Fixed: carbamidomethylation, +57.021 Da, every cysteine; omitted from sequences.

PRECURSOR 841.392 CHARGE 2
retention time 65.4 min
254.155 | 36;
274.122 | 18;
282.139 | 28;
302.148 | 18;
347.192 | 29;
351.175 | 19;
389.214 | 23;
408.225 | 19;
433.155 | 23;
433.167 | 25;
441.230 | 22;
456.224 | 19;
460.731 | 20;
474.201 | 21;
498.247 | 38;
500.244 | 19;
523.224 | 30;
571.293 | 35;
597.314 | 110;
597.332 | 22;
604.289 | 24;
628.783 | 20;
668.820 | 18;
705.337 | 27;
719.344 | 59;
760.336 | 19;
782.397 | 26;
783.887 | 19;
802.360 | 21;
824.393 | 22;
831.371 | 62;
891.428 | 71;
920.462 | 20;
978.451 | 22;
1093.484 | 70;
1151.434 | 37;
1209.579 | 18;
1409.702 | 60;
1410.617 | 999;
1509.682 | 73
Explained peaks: [(705.34, "y6"), (891.43, "y7 +W"), (978.45, "y8 +S"), (1093.48, "y9 +D"), (628.78, "y10²⁺ +Y"), (1410.62, "y12 +PG"), (1509.68, "y13 +V"), (254.16, "b3-H2O"), (408.23, "b5-H2O"), (571.29, "b6-H2O")]
Sequence: ATVPGYDSWSNEDLK (prob. 99%)
Elemental formula: C74H108N18O27
Calculated monoisotopic mass: 1680.7631 Da
Share of listed intensity explained: 61%
Bond coverage: 7 of 14
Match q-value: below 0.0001
Order not fixed by the main ion series: A1-T2, P4-G5, S10-K15

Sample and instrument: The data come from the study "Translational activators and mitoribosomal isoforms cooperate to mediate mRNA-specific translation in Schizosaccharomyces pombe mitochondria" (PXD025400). This sample is of Schizosaccharomyces pombe 927 origin. Sample conditions: material: mitochondria; extract: anti-cMyc immunoprecipitate. The protease used was trypsin. Mass spectrometer: timsTOF Pro.